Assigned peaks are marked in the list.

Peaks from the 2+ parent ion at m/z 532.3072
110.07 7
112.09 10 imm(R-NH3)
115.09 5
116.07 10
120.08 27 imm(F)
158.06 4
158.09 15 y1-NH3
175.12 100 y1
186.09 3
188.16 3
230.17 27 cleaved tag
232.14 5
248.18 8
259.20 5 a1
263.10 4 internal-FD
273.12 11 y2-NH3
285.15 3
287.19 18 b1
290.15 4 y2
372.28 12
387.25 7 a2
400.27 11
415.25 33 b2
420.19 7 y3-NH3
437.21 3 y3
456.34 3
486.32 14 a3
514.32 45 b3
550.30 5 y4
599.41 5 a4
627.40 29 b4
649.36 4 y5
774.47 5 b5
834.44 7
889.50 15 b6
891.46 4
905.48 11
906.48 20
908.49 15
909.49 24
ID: [TMT6plex]-GQVLFDR, probability 0.99
Mods: a TMT 6/10/11-plex tag on the N-terminus
Elemental formula: C45[13C]4H79N12[15N]O13
Intensity explained: 72%
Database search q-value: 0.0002
From protein: Band 4.1-like protein 2 (Epb41l2, O70318)
Stretches of unproven order: none

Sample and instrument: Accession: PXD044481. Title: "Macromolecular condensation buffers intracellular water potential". The sample was taken from Mus musculus. Conditions of this sample: material: primary lung fibroblasts; tmt channels: control, hypoosmotic, hyperosmotic, low temperature, high temperature (duplicates) mixed in one run. Peptides were generated by digestion with trypsin. Instrument: Q Exactive; fragmentation: HCD.